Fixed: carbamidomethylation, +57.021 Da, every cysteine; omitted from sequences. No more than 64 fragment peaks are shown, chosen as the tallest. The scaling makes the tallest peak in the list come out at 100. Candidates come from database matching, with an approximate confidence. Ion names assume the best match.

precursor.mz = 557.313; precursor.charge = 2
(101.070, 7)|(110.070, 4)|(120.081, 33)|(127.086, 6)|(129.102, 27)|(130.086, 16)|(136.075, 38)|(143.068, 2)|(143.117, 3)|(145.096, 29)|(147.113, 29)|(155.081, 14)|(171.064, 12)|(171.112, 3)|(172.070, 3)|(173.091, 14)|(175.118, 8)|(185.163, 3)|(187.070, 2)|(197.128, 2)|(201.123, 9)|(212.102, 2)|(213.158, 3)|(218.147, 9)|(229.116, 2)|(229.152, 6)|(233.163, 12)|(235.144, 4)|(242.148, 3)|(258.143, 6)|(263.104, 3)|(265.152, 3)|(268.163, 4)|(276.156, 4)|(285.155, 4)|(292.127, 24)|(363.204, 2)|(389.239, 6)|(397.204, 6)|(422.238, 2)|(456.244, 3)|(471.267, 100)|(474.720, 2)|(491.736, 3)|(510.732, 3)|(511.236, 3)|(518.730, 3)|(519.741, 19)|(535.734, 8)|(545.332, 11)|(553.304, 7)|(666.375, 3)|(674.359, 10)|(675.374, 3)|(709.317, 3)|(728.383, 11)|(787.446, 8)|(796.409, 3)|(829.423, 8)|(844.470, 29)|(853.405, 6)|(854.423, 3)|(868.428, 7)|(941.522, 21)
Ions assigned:
| m/z | ion |
|---|---|
| 147.11 | y1+ +K |
| 276.16 | y2+ +E |
| 389.24 | y3+ +L |
| 545.33 | y5+ +GV |
| 674.36 | y6+ +E |
| 787.45 | y7+ +L |
| 844.47 | y8+ +G |
| 941.52 | y9+ +P |
| 471.27 | y9++ |
| 173.09 | b2+ +TA |
| 129.10 | y1-H2O+ |
| 130.09 | y1-NH3+ |
| 258.14 | y2-H2O+ |
| 155.08 | b2-H2O+ |
| 422.24 | b5-H2O+ |
| 145.10 | a2+ |
| 242.15 | a3+ |
| 143.12 | int GL-CO |
| 171.11 | int GL |
| 185.16 | int VL-CO |
| 187.07 | int EG |
| 213.16 | int VL |
| 268.16 | int PGL |
| 397.20 | int PGLE |
Best candidate: TAPGLEGVLEK
Match probability: 0.99
Modifications: none
Elemental formula: C49H84N12O17
Calculated monoisotopic mass: 1112.6077 Da
Order not shown by the fragments: T1-A2, G7-V8

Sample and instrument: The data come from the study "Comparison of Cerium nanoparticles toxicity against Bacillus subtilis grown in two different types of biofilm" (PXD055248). The material is from Bacillus subtilis. Conditions of this sample: strain: NCIB3610. Proteins were proteolysed with trypsin. The data come from Q Exactive.